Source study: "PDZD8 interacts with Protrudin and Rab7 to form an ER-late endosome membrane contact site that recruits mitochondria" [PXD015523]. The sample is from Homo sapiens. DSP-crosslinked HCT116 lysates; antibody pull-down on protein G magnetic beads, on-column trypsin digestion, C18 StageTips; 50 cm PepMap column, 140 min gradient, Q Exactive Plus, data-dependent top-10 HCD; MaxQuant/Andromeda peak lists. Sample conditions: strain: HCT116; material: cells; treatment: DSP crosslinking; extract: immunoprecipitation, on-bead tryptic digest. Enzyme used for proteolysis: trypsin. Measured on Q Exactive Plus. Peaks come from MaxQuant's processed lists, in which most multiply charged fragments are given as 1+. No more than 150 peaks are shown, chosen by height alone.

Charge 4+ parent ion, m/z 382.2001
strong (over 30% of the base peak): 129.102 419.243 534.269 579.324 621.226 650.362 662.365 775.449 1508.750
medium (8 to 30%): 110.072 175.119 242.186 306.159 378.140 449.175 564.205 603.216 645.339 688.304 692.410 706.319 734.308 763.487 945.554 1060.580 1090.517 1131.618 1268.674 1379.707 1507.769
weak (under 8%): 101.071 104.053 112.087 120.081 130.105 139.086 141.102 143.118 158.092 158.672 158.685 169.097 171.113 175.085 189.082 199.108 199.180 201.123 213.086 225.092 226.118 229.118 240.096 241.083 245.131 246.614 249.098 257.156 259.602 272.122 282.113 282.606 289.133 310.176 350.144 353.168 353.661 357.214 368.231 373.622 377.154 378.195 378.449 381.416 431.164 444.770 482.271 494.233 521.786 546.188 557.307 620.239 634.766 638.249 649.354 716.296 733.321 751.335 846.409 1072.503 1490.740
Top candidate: QEHADGLLKDLMR
Match confidence: 99%
Modified residues: none; Molecular formula: C64H108N20O21S; Monoisotopic mass: 1524.7719 Da; Mass error: -0.4 ppm; Matched intensity: 60%; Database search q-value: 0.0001; Taxon: Homo sapiens; Neutral mass: 1524.771 Da; Order taken from the database: Q1-E2
Fragment assignments: 101.07 -> a1, 104.05 -> Imm-M, 110.07 -> Imm-H, 112.09 -> Imm-R-NH3, 143.12 -> int. GL-CO, 158.09 -> y1-NH3, 171.11 -> int. GL, 175.12 -> y1, 189.08 -> b3-H2O^2, 201.12 -> int. DL-CO, 225.09 -> b4-NH3^2, 229.12 -> int. DL, 240.10 -> b2-H2O, 241.08 -> b2-NH3, 242.19 -> int. LK, 245.13 -> int. LM, 282.11 -> b5-H2O^2, 282.61 -> b5-NH3^2, 289.13 -> y2-NH3, 306.16 -> y2, 357.21 -> int. LKD, 377.15 -> b3-H2O, 378.14 -> b3-NH3, 419.24 -> y3, 444.77 -> y7^2, 449.18 -> b4-NH3, 521.79 -> y9-H2O^2, 534.27 -> y4, 557.31 -> y10-H2O^2, 564.21 -> b5-NH3, 620.24 -> b6-H2O, 621.23 -> b6-NH3, 638.25 -> b6, 645.34 -> y5-NH3, 662.37 -> y5, 733.32 -> b7-H2O, 734.31 -> b7-NH3, 751.34 -> b7, 775.45 -> y6, 846.41 -> b8-H2O, 945.55 -> y8, 1060.58 -> y9, 1090.52 -> b10-NH3, 1131.62 -> y10, 1268.67 -> y11, 1379.71 -> y12-H2O